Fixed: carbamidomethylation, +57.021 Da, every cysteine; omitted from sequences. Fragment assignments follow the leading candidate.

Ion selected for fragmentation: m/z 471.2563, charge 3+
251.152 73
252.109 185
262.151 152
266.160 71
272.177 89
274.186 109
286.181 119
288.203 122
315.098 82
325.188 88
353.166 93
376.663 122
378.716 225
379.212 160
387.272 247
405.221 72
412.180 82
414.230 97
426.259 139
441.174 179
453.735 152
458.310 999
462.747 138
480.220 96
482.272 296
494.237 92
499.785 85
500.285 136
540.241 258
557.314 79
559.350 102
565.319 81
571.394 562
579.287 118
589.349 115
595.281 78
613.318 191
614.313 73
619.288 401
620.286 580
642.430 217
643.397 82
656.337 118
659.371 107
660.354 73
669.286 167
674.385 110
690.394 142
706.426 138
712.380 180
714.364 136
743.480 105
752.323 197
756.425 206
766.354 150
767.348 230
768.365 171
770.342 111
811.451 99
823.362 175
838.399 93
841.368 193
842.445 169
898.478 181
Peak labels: y2 at 274.19, y3 at 387.27, y4 at 458.31, y5 at 571.39, y6 at 642.43, y7 at 743.48, b4 at 441.17, b5 at 540.24, b6 at 669.29, b8 at 841.37, b7-H2O at 752.32, b7-H2O++ at 376.66, b8-H2O at 823.36, b8-H2O++ at 412.18
Peptide: SHSEVETAIALVR
Estimated probability: 99%
Lower-ranked matches: none in contention
PTMs: none
Chemical formula: C60H102N18O21
Calculated monoisotopic mass: 1410.7467 Da
Intensity explained: 34%
From protein: Non-ribosomal peptide synthetase/polyketide synthase (MXAN_3779, Q1D5W2)
Organism: Myxococcus xanthus

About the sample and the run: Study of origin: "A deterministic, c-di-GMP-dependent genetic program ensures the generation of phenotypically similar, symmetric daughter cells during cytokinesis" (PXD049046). The biological material was derived from Myxococcus xanthus. The sample: material: cells; treatment: biotin 100 µM and cephalexin 35 µg/ml; time: 4 h; medium: 1% CTT liquid medium; extract: streptavidin enrichment of biotinylated proteins, on-bead tryptic digest. Digestion of the proteins employed trypsin. Instrument: Orbitrap Exploris 480; fragmentation: HCD.